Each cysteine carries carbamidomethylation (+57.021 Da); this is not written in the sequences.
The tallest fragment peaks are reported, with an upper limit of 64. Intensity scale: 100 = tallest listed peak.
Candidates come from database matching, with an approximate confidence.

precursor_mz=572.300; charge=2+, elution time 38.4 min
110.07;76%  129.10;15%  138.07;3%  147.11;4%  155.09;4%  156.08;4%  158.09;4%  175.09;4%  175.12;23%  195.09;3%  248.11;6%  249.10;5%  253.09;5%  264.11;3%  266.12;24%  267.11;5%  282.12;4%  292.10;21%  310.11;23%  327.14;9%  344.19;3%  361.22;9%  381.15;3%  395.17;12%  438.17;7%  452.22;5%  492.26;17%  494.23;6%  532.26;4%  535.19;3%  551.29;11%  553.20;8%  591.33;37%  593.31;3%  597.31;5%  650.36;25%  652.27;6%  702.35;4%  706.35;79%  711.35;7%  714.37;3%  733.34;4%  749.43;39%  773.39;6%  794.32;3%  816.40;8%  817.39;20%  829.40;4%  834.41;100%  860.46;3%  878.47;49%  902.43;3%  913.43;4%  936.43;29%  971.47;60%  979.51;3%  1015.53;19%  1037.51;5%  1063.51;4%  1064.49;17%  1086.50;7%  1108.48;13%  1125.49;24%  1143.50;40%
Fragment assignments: y1 +R (175.12), y3 +YN (452.22), y4 +V (551.29), y5 +V (650.36), y6 +V (749.43), y7 +E (878.47), y8 +H (1015.53), b3 +AGH (266.12), b4 +E (395.17), b5 +V (494.23), b6 +V (593.31), y1-17 (158.09), y7-18 (860.46), b3-18 (248.11), Imm-H (110.07)
Ranked matches: {"AGHEVVVYNR": 0.99}
Calculated monoisotopic mass: 1142.5833 Da; Explained intensity: 32%; Bond coverage: 7 of 9; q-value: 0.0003; Neutral mass: 1142.585 Da; Order not shown by the fragments: A1-G2, Y8-N9

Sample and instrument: Enzyme used for proteolysis: trypsin. The experiment used Orbitrap Exploris 480 as its mass spectrometer.